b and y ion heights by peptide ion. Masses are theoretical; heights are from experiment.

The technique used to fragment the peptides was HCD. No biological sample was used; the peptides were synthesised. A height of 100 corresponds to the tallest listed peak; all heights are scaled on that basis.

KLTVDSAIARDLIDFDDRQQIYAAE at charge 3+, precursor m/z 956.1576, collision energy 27
- 148.060 (40) (y1)
- 219.098 (67) (y2)
- 242.186 (38) (b2)
- 290.135 (13) (y3)
- 343.234 (11) (b3)
- 358.203 (4) (b7^2+)
- 442.302 (13) (b4)
- 453.198 (27) (y4)
- 557.329 (19) (b5)
- 585.828 (12) (b11^2+)
- 642.370 (12) (b12^2+)
- 698.912 (15) (b13^2+)
- 756.425 (41) (b14^2+)
- 829.959 (6) (b15^2+)
- 887.473 (24) (b16^2+)
- 944.986 (12) (b17^2+)
- 978.500 (18) (y8)
- 1019.995 (8) (y17^2+)
- 1076.537 (11) (y18^2+)
- 1087.066 (11) (b19^2+)
- 1093.527 (25) (y9)
- 1112.056 (10) (y19^2+)
- 1151.095 (11) (b20^2+)
- 1155.572 (44) (y20^2+)
- 1207.637 (43) (b21^2+)
- 1213.085 (36) (y21^2+)
- 1262.619 (21) (y22^2+)
- 1289.169 (31) (b22^2+)
- 1313.143 (100) (y23^2+)
- 1324.688 (26) (b23^2+)
- 1355.623 (13) (y11)
- 1360.206 (9) (b24^2+)
- 1369.685 (46) (y24^2+)

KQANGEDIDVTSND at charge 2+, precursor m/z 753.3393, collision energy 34
- 134.045 (8) (y1)
- 248.088 (76) (y2)
- 257.161 (7) (b2)
- 328.198 (8) (b3)
- 335.120 (19) (y3)
- 436.167 (18) (y4)
- 486.225 (15) (b9^2+)
- 535.759 (5) (b10^2+)
- 628.305 (16) (b6)
- 743.332 (52) (b7)
- 856.416 (27) (b8)
- 971.443 (100) (b9)
- 1070.511 (36) (b10)
- 1171.559 (7) (b11)

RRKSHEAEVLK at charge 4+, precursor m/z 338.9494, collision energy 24
- 147.113 (32) (y1)
- 222.470 (27) (b5^3+)
- 260.197 (30) (y2)
- 289.163 (51) (b7^3+)
- 332.177 (41) (b8^3+)
- 333.201 (22) (b5^2+)
- 359.265 (12) (y3)
- 397.723 (25) (b6^2+)
- 433.241 (19) (b7^2+)
- 488.308 (18) (y4)
- 497.762 (100) (b8^2+)
- 547.297 (75) (b9^2+)
- 559.345 (16) (y5)

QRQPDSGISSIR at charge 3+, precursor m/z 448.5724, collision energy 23
- 175.119 (2) (y1)
- 207.116 (1) (b3^2+)
- 231.637 (7) (y4^2+)
- 255.643 (1) (b4^2+)
- 285.167 (2) (b2)
- 288.179 (4) (y5^2+)
- 288.203 (2) (y2)
- 313.156 (11) (b5^2+)
- 316.690 (1) (y6^2+)
- 356.672 (5) (b6^2+)
- 360.206 (3) (y7^2+)
- 375.235 (12) (y3)
- 385.183 (10) (b7^2+)
- 413.226 (7) (b3)
- 441.725 (7) (b8^2+)
- 462.267 (100) (y4)
- 466.246 (4) (y9^2+)
- 485.241 (2) (b9^2+)
- 530.275 (1) (y10^2+)
- 575.351 (9) (y5)
- 625.305 (7) (b5)
- 632.373 (14) (y6)
- 712.337 (3) (b6)
- 719.405 (17) (y7)
- 769.359 (22) (b7)
- 834.432 (2) (y8)
- 882.443 (2) (b8)

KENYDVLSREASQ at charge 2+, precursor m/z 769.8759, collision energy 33
- 147.076 (45) (y1)
- 234.108 (39) (y2)
- 258.145 (33) (b2)
- 305.146 (5) (y3)
- 372.188 (23) (b3)
- 434.188 (3) (y4)
- 535.251 (16) (b4)
- 553.285 (8) (b9^2+)
- 590.289 (21) (y5)
- 617.807 (16) (b10^2+)
- 650.278 (41) (b5)
- 653.325 (28) (b11^2+)
- 677.321 (76) (y6)
- 696.841 (30) (b12^2+)
- 749.346 (17) (b6)
- 790.405 (100) (y7)
- 862.430 (9) (b7)
- 889.474 (93) (y8)
- 949.463 (3) (b8)
- 1004.501 (91) (y9)
- 1105.564 (3) (b9)
- 1167.564 (45) (y10)
- 1234.606 (2) (b10)
- 1281.607 (64) (y11)
- 1305.643 (3) (b11)
- 1392.675 (4) (b12)
- 1410.650 (16) (y12)